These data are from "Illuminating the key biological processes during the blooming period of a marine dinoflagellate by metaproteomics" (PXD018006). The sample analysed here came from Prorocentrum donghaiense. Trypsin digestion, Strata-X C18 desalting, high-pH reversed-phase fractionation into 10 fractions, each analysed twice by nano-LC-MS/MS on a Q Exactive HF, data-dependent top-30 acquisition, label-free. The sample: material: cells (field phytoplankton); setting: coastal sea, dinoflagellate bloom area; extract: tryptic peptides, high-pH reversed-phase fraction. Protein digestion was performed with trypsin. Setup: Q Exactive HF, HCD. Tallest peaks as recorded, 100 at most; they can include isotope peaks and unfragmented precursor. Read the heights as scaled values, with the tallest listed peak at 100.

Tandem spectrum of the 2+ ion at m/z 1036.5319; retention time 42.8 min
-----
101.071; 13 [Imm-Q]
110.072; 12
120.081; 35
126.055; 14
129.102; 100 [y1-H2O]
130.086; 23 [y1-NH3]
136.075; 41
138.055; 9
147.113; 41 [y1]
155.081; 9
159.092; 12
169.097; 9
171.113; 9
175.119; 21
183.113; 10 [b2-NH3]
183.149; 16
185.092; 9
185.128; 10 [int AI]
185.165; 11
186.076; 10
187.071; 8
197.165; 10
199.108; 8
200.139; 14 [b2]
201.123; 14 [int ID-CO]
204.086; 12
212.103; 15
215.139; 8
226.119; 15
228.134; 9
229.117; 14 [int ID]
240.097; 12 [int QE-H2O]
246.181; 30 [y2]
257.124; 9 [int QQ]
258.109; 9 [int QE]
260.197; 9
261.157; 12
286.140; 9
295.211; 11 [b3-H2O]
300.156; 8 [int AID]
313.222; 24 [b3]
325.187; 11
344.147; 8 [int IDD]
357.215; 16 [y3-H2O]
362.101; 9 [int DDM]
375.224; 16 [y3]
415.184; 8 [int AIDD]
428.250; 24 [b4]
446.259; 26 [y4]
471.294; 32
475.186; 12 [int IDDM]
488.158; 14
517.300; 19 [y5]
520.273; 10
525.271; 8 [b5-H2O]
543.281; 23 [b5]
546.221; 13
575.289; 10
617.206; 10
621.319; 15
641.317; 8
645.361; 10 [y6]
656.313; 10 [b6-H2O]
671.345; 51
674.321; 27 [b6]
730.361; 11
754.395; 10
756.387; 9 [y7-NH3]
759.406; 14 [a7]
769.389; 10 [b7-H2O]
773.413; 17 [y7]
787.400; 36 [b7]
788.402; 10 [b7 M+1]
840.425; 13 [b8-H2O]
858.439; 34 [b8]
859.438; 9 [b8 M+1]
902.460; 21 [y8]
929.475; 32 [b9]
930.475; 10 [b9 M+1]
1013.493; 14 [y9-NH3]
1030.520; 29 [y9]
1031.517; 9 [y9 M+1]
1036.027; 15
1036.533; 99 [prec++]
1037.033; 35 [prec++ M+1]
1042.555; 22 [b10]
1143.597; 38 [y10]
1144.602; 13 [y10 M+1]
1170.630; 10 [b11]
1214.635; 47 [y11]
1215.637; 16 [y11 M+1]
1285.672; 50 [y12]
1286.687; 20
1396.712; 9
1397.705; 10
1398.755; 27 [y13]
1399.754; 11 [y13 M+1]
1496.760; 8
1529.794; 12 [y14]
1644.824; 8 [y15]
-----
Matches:
- KAIDDMLAALQEQQAAEVK 0.90
Modified residues: none; Calculated mass: 2071.0620 Da; Error: -6.1 ppm; Backbone bonds with an ion: 17 of 18; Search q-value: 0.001; Precursor neutral mass: 2071.049 Da; Residues the ladder does not order: K1-A2